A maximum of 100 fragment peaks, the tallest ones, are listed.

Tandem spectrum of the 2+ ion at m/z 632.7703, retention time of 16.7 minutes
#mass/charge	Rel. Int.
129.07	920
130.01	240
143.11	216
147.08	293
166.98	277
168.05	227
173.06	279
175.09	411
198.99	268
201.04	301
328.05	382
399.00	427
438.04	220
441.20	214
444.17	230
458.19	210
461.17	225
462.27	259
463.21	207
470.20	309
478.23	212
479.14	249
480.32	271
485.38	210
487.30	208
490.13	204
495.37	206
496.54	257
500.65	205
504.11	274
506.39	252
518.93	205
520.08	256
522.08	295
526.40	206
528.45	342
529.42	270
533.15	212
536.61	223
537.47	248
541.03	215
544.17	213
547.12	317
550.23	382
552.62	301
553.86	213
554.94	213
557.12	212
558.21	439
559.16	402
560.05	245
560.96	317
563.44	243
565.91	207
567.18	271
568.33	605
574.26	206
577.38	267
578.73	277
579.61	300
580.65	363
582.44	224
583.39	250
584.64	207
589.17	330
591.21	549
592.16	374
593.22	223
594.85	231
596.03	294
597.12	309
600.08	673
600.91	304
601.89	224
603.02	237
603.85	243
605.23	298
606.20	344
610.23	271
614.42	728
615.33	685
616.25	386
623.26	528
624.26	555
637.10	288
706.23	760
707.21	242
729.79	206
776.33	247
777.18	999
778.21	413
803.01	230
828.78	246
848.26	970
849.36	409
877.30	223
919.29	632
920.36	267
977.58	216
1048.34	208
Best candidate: ESEAAADEESAR
Confidence: very high
Modified residues: none
Calculated monoisotopic mass: 1263.5215 Da
Explained intensity: 25%
Peaks accounted for: y1 = 175.09, b2-H2O = 198.99, b3-H2O = 328.05, y4-H2O = 444.17, y4 = 462.27, b5-H2O = 470.20, y11++ = 568.33, y5 = 591.21, y6 = 706.23, y6 13C = 707.21, y7 = 777.18, y7 13C = 778.21, y8 = 848.26, y8 13C = 849.36, y9 = 919.29, y9 13C = 920.36, y10 = 1048.34

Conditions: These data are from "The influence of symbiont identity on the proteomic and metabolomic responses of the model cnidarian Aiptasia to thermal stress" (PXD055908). The sample is from Exaiptasia diaphana. Sample conditions: material: host tissue fraction (symbionts removed). The digestion used trypsin. Run on Orbitrap Fusion Lumos, fragmented with HCD. Low-resolution MS/MS; allow 0.5 m/z on fragment masses.